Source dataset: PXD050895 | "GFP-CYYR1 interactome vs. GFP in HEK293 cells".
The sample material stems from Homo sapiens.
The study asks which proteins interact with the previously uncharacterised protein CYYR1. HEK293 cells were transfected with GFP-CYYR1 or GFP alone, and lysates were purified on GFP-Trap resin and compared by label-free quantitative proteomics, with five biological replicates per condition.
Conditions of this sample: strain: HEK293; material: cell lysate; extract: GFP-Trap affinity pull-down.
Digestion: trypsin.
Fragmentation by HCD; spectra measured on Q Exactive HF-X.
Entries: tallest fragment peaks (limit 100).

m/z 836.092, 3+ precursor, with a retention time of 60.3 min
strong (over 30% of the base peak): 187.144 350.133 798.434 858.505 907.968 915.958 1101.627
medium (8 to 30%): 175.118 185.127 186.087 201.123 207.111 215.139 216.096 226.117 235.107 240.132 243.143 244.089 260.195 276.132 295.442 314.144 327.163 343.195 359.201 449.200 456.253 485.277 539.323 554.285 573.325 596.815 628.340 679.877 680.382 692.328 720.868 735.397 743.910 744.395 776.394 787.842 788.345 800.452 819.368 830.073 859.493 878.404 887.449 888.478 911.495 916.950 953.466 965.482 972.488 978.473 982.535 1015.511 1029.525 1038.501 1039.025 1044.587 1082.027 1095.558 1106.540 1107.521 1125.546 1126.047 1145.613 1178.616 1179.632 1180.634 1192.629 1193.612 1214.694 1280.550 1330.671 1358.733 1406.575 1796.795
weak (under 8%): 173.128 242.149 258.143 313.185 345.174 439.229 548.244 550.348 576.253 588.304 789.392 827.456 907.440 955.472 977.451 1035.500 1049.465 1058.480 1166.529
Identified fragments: 260.20 is y2 | 187.14 is y3^2+ | 858.51 is y10 | 550.35 is y12^2+ | 1214.69 is y13 | 907.97 is y19^2+ | 235.11 is b2 | 350.13 is b3 | 449.20 is b4 | 1406.58 is b13 | 1058.48 is b22-NH3^2+ | 207.11 is a2 | 830.07 is p-NH3^3+
Best match: SFDVNKPGCEVDDLKGGVAGGSILK with an M+1 precursor
Certainty: 70%
Alternatives: SFDVN[+0.9840]KPGCEVDDLKGGVAGGSILK (prob. 10%); none of these (prob. 20%)
Measured neutral mass: 2505.254 Da (M+1 peak)